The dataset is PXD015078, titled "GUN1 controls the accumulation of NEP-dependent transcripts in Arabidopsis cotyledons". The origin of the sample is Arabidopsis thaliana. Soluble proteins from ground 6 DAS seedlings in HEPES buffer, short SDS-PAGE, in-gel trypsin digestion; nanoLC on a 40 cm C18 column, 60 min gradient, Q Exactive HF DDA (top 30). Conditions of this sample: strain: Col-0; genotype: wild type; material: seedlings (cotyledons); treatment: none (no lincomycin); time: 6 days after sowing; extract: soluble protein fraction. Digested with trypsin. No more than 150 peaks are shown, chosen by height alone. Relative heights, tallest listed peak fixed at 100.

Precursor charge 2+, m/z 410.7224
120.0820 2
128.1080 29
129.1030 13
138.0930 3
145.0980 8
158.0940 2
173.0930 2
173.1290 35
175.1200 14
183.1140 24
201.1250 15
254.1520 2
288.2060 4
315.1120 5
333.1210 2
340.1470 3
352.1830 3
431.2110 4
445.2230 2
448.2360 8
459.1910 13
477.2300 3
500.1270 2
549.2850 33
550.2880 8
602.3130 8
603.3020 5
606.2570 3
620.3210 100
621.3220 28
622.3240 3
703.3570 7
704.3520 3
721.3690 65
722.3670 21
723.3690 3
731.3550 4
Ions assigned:
ion	m/z
y1 +R	175.1200
y2 +I	288.2060
y3 +C(cam)	448.2360
y4 +T	549.2850
y5 +A	620.3210
y6 +T	721.3690
b2 +VT	201.1250
y1-NH3	158.0940
y3-NH3	431.2110
y5-H2O	602.3130
y5-NH3	603.3020
y6-H2O	703.3570
y6-H2O++	352.1830
b2-H2O	183.1140
b3-H2O	254.1520
a2	173.1290
internal-TA-CO	145.0980
internal-TA	173.0930
y4 M+1	550.2880
y5 M+1	621.3220
y5 M+2	622.3240
y6 M+1	722.3670
y6 M+2	723.3690
Peptide call: VTATC(cam)IR [99%]
Calculated monoisotopic mass: 819.4273 Da; Error: +3.6 ppm; Share of listed intensity explained: 82%; Bond coverage: 6 of 6; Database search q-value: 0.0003; Precursor neutral mass: 819.430 Da; Order not fixed by the main ion series: none